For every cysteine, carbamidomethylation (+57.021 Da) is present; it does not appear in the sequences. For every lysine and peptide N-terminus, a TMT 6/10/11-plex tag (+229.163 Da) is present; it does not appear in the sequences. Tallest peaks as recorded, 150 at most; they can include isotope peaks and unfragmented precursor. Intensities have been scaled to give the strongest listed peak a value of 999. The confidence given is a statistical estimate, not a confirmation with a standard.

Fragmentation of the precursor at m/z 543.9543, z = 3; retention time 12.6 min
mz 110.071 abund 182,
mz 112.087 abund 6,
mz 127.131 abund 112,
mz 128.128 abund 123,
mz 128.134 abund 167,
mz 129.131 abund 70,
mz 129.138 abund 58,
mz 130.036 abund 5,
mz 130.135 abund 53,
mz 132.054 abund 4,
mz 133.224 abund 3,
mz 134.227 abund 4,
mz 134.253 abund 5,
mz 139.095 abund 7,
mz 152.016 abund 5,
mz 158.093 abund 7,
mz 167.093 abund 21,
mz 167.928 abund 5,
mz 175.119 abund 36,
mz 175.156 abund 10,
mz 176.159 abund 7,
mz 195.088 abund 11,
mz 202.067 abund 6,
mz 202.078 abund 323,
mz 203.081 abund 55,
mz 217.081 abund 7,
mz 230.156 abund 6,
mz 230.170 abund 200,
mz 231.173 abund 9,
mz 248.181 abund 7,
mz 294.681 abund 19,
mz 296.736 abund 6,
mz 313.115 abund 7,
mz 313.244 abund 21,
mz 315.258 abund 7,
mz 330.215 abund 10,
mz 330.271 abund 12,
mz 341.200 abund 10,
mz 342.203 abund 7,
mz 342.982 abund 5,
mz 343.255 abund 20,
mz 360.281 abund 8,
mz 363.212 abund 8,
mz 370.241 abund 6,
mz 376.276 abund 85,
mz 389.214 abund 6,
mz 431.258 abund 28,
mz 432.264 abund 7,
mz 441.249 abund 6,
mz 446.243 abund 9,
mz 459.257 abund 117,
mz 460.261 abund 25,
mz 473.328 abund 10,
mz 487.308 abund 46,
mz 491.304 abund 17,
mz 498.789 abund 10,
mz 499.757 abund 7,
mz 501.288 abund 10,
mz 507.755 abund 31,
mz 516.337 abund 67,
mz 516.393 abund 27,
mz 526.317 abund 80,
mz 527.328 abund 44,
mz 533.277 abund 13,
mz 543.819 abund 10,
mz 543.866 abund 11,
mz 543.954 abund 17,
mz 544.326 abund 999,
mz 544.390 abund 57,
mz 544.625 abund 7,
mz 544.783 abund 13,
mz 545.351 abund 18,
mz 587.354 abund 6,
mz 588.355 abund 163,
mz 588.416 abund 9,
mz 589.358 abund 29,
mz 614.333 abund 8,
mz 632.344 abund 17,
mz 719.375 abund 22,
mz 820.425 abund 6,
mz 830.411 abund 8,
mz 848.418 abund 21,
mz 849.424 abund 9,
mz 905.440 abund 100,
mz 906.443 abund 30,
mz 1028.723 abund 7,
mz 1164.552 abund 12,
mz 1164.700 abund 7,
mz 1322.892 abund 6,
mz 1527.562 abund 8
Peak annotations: 376.276 is y1; 491.304 is y2; 588.355 is y3; 294.681 is y3^2+; 363.212 is y4^2+; 499.757 is y7^2+; 446.243 is b2; 533.277 is b3; 632.344 is b4; 719.375 is b5; 848.418 is b6; 905.440 is b7; 614.333 is b4-H2O; 830.411 is b6-H2O; 820.425 is a6; 543.954 is precursor^3+; 110.071 is imm. H; 230.170 is whole tag; 127.131 is reporter ion; 128.128 is reporter ion; 128.134 is reporter ion; 129.131 is reporter ion; 129.138 is reporter ion; 130.135 is reporter ion; 231.173 is whole tag isotope; 589.358 is y3 isotope; 849.424 is b6 isotope; 906.443 is b7 isotope
Best match: SESVSEGHPDK (confidence 0.99)
Molecular formula: C63[13C]8H114N16[15N]2O25
Calculated mass: 1628.8412 Da
Explained intensity: 40%
Cleavages seen: 9 of 10
Precursor neutral mass: 1628.841 Da
Termini: one end was not made by the enzyme

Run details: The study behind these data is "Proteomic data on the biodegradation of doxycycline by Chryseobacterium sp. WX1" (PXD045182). The origin of the sample is Chryseobacterium sp. P567. Recorded for this sample: strain: WX1; material: cells; time: 24 h; medium: doxycycline degradation medium. Protease used: trypsin. Acquisition details: instrument Orbitrap Exploris 480, fragmentation HCD.